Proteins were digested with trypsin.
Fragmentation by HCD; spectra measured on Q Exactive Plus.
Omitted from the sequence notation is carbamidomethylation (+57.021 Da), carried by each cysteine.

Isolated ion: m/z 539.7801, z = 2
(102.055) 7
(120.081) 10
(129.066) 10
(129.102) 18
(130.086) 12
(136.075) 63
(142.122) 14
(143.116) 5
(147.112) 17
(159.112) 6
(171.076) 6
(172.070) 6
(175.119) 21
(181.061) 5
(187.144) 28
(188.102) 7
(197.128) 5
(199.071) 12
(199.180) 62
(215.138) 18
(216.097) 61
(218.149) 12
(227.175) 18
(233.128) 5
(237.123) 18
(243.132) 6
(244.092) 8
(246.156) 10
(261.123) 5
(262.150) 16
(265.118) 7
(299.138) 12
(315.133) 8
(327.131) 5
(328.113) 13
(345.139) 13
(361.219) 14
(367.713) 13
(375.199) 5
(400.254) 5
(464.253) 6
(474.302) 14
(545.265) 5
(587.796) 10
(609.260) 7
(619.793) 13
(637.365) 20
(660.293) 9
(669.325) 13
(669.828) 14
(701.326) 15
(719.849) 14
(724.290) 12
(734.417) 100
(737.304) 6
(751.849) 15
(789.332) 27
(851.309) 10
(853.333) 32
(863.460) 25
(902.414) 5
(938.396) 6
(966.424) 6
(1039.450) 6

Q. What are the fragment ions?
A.
175.119: y1 +R
262.150: y2 +S
361.219: y3 +V
474.302: y4 +L
637.365: y5 +Y
734.417: y6 +P
367.713: y6^2+
863.460: y7 +E
216.097: b2 +TN
345.139: b3 +E
199.071: b2-NH3
327.131: b3-H2O
328.113: b3-NH3
188.102: a2
233.128: int. PY-CO
244.092: int. NE
261.123: int. PY
102.055: E immonium
136.075: Y immonium

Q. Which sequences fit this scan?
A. TNEPYLVSR (99%)

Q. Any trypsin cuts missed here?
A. Zero.